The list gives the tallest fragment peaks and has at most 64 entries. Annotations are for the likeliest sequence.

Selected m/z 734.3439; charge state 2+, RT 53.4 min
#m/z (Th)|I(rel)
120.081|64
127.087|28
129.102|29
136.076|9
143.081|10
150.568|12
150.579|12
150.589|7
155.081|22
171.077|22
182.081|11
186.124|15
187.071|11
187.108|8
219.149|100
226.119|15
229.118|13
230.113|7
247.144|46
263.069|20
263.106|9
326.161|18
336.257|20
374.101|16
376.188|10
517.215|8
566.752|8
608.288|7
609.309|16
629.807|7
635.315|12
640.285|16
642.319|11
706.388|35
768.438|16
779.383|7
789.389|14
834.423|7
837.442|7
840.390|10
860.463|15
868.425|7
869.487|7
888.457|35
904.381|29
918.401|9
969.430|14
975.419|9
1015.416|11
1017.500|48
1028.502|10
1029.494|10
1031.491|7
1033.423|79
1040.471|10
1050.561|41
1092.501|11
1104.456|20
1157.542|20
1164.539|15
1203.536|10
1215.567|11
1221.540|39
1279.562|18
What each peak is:
1092.501 y10
1221.540 y11 +E
247.144 b2 +FV
376.188 b3 +E
789.389 b7
888.457 b8 +V
1017.500 b9 +E
1164.539 b10 +M[Oxidation]
1279.562 b11 +D
640.285 b11^2+
1028.502 y10-CH4SO
1157.542 y11-CH4SO
1203.536 y11-H2O
1215.567 b11-CH4SO
219.149 a2
860.463 a8
120.081 Imm-F
Possible identities: {"FVEGAREVEM[Oxidation]DAV": 0.99}
Modified residues: oxidation on M10 | Chemical formula: C62H98N16O23S | Error: +1.4 ppm | Bond coverage: 7 of 12 | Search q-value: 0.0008 | Source protein: Carbamoyl-phosphate synthase [ammonia], mitochondrial (CPS1, P31327) | Position in protein: 1169-1181 | Organism: Homo sapiens | Observed mass: 1466.673 Da

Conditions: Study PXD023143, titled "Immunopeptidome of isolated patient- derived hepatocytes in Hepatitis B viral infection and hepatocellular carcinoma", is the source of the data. The sample material stems from Homo sapiens. The sample: extract: HLA-I bound peptides (immunoprecipitation). Prep note: protease digestion skipped. Fragmentation by HCD; spectra measured on Orbitrap Fusion Lumos.